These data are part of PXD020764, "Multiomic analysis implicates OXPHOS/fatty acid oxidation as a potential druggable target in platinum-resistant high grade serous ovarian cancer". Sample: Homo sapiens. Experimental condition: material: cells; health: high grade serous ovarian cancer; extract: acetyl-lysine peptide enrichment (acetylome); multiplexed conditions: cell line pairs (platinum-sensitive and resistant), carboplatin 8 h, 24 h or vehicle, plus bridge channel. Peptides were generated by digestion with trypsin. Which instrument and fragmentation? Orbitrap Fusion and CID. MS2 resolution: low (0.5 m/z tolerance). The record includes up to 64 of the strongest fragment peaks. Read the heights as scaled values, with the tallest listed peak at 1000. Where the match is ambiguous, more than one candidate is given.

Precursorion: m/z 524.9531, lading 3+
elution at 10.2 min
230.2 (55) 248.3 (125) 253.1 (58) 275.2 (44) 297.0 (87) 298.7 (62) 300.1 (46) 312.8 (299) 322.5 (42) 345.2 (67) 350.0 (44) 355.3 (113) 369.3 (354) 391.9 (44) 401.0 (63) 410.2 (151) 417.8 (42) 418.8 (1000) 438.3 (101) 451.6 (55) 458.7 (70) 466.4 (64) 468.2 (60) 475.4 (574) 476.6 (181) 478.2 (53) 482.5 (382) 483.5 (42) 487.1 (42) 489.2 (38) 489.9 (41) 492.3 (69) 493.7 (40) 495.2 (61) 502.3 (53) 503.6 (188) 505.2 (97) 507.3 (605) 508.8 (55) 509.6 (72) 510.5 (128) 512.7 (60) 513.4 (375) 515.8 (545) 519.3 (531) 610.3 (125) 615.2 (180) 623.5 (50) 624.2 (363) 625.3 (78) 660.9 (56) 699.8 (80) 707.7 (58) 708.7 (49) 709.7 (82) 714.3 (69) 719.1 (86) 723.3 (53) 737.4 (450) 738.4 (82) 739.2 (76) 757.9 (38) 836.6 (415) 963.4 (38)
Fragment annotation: y2 +K[Acetyl]R 345.2; y4 +QH 610.3; y6 +PE 836.6; y6^2 418.8; y7^2 +L 475.4; b2 +[TMT6plex]-AH 438.3; b3 +G 495.2; b3^2 248.3; b4 +E 624.2; b4^2 312.8; b5 +L 737.4; b5^2 369.3; b6^2 +P 417.8; b7 +E 963.4; b9^2 +QH 615.2; b10^2 +K[Acetyl] 699.8; b7^2 or y3 482.5; p-18^3 519.3; b4 iso1 625.3; b5 iso1 738.4
Top candidate: [TMT6plex]-AHGELPEQHK[Acetyl]R (99%)
Modified residues: a TMT 6/10/11-plex tag on the N-terminus and acetylation on K10 | Elemental formula: C65[13C]4H110N21[15N]O20 | Monoisotopic mass: 1571.8371 Da | Precursor mass error: +0.2 ppm | Share of listed intensity explained: 55% | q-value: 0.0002 | From protein: Dedicator of cytokinesis protein 6 (DOCK6, Q96HP0) | Precursor neutral mass: 1571.837 Da | Order not fixed by the main ion series: A1-H2, Q8-H9